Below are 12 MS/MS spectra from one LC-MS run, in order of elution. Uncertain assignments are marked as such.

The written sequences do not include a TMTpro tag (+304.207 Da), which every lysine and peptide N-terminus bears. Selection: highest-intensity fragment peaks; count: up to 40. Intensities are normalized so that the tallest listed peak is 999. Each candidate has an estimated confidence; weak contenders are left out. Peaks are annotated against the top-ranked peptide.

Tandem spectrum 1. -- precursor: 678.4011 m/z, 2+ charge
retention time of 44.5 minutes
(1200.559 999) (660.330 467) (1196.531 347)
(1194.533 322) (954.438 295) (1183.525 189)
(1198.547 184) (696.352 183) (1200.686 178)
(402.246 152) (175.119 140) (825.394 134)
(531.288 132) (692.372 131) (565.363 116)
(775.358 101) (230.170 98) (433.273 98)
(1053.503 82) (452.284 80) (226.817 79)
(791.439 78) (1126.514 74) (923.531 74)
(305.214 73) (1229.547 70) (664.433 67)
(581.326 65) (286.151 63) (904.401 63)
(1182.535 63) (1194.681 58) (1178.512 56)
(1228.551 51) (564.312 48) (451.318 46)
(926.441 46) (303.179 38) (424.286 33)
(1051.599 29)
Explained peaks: 305.21 tag ion, 433.27 b1, 451.32 y1, 564.31 b2, 565.36 y3, 664.43 y4, 692.37 b3, 791.44 b4, 923.53 y6
Candidates, best first:
1) QMQVGGK	90%
Mods: only the fixed ones; Monoisotopic mass: 1354.7888 Da; Error: -0.9 ppm; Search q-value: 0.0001; Order not shown by the fragments: none

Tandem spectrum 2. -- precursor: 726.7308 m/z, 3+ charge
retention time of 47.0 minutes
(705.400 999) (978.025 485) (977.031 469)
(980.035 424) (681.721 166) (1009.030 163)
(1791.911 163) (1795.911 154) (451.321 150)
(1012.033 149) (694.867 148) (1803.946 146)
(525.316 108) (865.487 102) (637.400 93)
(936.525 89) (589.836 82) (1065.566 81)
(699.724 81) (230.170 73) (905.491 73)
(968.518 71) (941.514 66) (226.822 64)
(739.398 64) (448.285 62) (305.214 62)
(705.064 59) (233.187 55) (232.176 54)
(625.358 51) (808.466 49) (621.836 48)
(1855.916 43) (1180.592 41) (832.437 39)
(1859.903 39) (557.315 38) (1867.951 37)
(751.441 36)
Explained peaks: 305.21 tag ion, 451.32 y1, 557.32 b4++, 621.84 b5++, 637.40 y2, 705.40 prec-CH4SO+++, 751.44 y3, 808.47 y4, 865.49 y5, 936.53 y6, 1065.57 y7, 1180.59 y8
Candidates, best first:
1) M(+15.99)NKDEAGGNWK	90%
Mods: oxidation on M1; Monoisotopic mass: 2177.1721 Da; Error: -0.7 ppm; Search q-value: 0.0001; Order not shown by the fragments: M1-K3

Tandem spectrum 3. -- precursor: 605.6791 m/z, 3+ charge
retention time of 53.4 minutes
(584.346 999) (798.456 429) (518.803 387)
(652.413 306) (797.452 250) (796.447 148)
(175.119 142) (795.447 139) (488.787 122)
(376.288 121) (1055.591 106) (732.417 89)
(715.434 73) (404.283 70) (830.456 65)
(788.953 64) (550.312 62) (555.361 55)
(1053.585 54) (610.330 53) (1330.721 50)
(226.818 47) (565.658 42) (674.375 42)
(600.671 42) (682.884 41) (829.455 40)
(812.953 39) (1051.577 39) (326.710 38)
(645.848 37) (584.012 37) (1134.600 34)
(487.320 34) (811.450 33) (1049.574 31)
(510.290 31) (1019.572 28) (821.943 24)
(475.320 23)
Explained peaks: 175.12 y1, 326.71 y6++, 376.29 a1, 404.28 b1, 487.32 b2-CH4SO, 510.29 y9-NH3++, 518.80 y9++, 555.36 y5, 584.35 prec-CH4SO+++, 652.41 y6, 715.43 b4-CH4SO, 1019.57 y9-NH3, 1134.60 y10-NH3
Candidates, best first:
1) VM(+15.99)IDNNRPPAVLR	90%
Mods: oxidation on M2; Monoisotopic mass: 1814.0157 Da; Error: -0.1 ppm; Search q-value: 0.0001; Order not shown by the fragments: M2-D4, N5-R7, P9-L12

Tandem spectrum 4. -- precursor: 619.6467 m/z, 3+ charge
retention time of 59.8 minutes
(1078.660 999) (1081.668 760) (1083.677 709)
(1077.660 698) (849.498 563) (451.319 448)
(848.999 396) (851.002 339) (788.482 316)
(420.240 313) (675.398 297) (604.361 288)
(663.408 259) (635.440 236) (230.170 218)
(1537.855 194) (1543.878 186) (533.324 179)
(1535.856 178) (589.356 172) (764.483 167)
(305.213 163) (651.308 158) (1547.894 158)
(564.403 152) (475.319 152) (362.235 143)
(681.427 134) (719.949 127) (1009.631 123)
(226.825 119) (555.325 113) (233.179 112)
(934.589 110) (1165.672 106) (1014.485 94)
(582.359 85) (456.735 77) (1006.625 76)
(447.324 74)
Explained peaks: 305.21 tag ion, 456.74 b5-H2O++, 651.31 y5, 1014.49 y8
Candidates, best first:
1) QSWHSYIPYTDR	60%

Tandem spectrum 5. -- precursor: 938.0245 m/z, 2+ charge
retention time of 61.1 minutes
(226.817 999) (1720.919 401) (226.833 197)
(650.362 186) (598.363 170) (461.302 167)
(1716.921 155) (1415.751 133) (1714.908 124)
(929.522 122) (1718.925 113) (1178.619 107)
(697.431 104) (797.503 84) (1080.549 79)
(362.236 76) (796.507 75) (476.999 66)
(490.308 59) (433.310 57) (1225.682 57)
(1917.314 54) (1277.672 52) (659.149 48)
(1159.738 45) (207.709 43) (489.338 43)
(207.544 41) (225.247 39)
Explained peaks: 362.24 b1, 433.31 a2, 461.30 b2, 598.36 b3, 650.36 y5, 697.43 b4, 796.51 b5, 929.52 prec-NH3++, 1178.62 y10, 1225.68 b9, 1277.67 y11
Candidates, best first:
1) GVHVVTVNDYLAQR	90%
Mods: only the fixed ones; Monoisotopic mass: 1874.0335 Da; Error: +0.5 ppm; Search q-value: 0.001; Order not shown by the fragments: T6-D9, Y10-R14

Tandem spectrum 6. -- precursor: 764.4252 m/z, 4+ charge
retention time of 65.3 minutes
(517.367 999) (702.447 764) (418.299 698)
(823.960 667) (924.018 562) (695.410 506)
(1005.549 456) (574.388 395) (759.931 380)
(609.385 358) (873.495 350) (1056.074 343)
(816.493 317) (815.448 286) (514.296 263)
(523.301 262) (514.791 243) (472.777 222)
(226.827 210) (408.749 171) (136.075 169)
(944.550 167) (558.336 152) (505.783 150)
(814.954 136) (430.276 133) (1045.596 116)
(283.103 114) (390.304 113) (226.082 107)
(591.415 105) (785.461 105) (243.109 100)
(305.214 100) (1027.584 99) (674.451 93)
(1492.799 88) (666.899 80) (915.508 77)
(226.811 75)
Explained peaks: 136.08 imm. Y, 243.11 int. QN, 305.21 tag ion, 390.30 a1, 418.30 b1, 430.28 y4, 517.37 b2, 558.34 y5, 574.39 b3, 609.39 y8++, 666.90 y9++, 674.45 a4, 695.41 y10++, 702.45 b4, 759.93 y11++, 785.46 y7, 814.95 y12-H2O++, 815.45 y12-NH3++, 816.49 b5, 823.96 y12++, 873.50 y13++, 915.51 y14-NH3++, 924.02 y14++, 944.55 b6, 1005.55 y15++, 1027.58 b7-H2O, 1045.60 b7, 1056.07 y16++
Candidates, best first:
1) LVGQNQTYTVQEGDKNLQAIAR	99%
Mods: only the fixed ones; Monoisotopic mass: 3053.6755 Da; Error: -1.2 ppm; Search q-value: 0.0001; Order not shown by the fragments: N16-L17, A19-R22

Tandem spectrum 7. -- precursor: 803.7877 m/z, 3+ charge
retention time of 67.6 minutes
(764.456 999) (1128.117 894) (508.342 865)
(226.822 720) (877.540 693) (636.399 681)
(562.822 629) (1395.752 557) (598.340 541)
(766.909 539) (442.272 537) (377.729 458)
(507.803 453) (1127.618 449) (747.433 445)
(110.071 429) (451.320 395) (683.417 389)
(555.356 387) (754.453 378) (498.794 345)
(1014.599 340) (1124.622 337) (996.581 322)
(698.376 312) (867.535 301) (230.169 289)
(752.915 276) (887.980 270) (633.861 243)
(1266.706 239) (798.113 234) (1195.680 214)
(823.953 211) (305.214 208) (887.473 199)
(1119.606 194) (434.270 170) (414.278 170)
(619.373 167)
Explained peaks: 110.07 imm. H, 305.21 tag ion, 377.73 b4++, 414.28 a1, 434.27 b5++, 442.27 b1, 451.32 y1, 498.79 b6++, 507.80 y6++, 508.34 y2, 555.36 b2, 562.82 b7++, 598.34 b8++, 619.37 y3-NH3, 633.86 b9++, 636.40 y3, 683.42 b3, 698.38 b10++, 747.43 y4-NH3, 754.45 b4, 764.46 y4, 766.91 b11++, 798.11 prec-NH3+++, 867.54 b5, 877.54 y5, 887.47 b13++, 887.98 b13++ iso1, 996.58 b6, 1014.60 y6, 1195.68 b8, 1266.71 b9, 1395.75 b10
Candidates, best first:
1) HLQALEQAAEHLQQGK	99%
Mods: only the fixed ones; Monoisotopic mass: 2408.3421 Da; Error: -0.4 ppm; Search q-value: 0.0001; Order not shown by the fragments: none

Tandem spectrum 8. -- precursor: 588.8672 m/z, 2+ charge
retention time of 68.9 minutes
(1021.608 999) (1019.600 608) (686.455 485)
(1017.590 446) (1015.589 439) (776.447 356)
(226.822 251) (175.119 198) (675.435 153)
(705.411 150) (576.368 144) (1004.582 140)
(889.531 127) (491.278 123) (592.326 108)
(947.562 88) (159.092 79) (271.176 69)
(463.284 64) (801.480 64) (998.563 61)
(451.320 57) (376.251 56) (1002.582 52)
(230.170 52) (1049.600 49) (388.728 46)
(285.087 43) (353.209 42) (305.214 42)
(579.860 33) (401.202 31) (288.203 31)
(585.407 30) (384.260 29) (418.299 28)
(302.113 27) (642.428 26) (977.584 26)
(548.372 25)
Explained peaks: 175.12 y1, 271.18 y2-NH3, 288.20 y2, 305.21 tag ion, 376.25 b1, 384.26 y3-NH3, 401.20 int. DTLA, 463.28 a2, 491.28 b2, 579.86 prec-H2O++, 585.41 y5, 592.33 b3, 686.46 y6, 705.41 b4, 776.45 b5, 801.48 y7, 889.53 b6
Candidates, best first:
1) ADTLAILR	99%
Mods: only the fixed ones; Monoisotopic mass: 1175.7199 Da; Error: -0.0 ppm; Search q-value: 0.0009; Order not shown by the fragments: none

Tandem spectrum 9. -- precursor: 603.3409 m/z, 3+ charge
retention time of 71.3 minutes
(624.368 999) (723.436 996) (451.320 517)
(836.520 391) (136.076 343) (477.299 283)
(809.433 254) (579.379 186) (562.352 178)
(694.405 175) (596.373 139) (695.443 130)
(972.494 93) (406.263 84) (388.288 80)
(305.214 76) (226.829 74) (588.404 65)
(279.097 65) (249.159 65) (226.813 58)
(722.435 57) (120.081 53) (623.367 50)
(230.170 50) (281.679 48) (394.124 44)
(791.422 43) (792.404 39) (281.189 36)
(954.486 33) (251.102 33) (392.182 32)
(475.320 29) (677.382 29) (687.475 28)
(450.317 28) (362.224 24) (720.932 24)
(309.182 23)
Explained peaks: 120.08 imm. F, 136.08 imm. Y, 251.10 int. YD-CO, 279.10 int. YD, 281.68 y2-NH3++, 305.21 tag ion, 392.18 int. LYD, 394.12 int. YDD, 406.26 b1, 451.32 y1, 477.30 b2, 562.35 y2-NH3, 579.38 y2, 596.37 a3, 624.37 b3, 677.38 y3-NH3, 694.41 y3, 695.44 a4, 723.44 b4, 791.42 y4-H2O, 792.40 y4-NH3, 809.43 y4, 836.52 b5, 954.49 y5-H2O, 972.49 y5
Candidates, best first:
1) TAFVLYDDQK	99%
Mods: only the fixed ones; Monoisotopic mass: 1807.0013 Da; Error: -0.2 ppm; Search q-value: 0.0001; Order not shown by the fragments: none

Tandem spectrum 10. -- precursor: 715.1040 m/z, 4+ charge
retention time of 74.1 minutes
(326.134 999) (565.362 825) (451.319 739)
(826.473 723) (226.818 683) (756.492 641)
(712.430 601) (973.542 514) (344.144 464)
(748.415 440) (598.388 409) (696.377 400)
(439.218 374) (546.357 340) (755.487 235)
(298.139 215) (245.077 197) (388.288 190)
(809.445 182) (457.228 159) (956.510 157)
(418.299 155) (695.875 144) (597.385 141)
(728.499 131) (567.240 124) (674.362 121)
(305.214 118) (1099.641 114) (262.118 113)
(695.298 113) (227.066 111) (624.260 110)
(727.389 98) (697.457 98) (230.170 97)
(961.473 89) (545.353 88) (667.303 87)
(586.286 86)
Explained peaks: 305.21 tag ion, 674.36 y6, 748.42 b4, 961.47 y9
Candidates, best first:
1) NLSEMQFYVTQNHGTEPPFTGR	60%

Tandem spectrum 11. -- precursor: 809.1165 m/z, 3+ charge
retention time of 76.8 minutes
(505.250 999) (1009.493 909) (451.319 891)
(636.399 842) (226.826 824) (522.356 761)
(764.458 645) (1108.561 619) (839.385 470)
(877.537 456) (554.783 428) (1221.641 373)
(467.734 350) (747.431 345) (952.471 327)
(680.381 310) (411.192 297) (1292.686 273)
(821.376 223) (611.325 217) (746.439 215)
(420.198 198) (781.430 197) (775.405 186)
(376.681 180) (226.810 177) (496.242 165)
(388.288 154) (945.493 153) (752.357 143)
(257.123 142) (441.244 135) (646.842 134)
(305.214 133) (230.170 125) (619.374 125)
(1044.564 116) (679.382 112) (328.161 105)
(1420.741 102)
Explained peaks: 257.12 int. QQ, 305.21 tag ion, 328.16 int. AQQ, 441.24 int. LAQQ, 451.32 y1, 522.36 y2, 619.37 y3-NH3, 636.40 y3, 747.43 y4-NH3, 752.36 b4, 764.46 y4, 821.38 b5-H2O, 839.39 b5, 877.54 y5, 945.49 b7-CH4SO, 952.47 b6, 1009.49 b7, 1044.56 b8-CH4SO, 1108.56 b8, 1221.64 b9, 1292.69 b10, 1420.74 b11
Candidates, best first:
1) EM(+15.99)NGSLGVLAQQLQNAK	99%
Mods: oxidation on M2; Monoisotopic mass: 2424.3292 Da; Error: -0.6 ppm; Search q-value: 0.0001; Order not shown by the fragments: E1-G4

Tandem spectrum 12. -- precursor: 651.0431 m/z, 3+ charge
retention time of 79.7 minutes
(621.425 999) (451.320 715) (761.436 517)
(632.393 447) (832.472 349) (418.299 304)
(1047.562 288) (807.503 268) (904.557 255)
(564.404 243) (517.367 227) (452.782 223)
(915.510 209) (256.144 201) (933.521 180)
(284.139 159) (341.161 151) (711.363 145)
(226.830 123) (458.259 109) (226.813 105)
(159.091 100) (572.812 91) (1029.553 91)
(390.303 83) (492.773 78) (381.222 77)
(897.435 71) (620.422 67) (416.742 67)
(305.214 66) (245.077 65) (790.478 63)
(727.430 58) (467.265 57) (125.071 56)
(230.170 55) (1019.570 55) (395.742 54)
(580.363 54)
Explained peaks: 159.09 imm. W, 245.08 int. DE, 256.14 int. PW-CO, 284.14 int. PW, 305.21 tag ion, 341.16 int. PWG, 390.30 a1, 395.74 y4-NH3++, 418.30 b1, 451.32 y1, 452.78 y5++, 517.37 b2, 564.40 y2, 621.43 y3, 632.39 b3, 761.44 b4, 790.48 y4-NH3, 807.50 y4, 832.47 b5, 904.56 y5, 915.51 b6-H2O, 933.52 b6, 1019.57 a7, 1029.55 b7-H2O, 1047.56 b7
Candidates, best first:
1) IVDEATNPWGIK	99%
Mods: only the fixed ones; Monoisotopic mass: 1950.1072 Da; Error: +0.2 ppm; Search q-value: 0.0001; Order not shown by the fragments: none

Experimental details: The proteins had been digested by trypsin. Spectra were acquired on Orbitrap Fusion Lumos.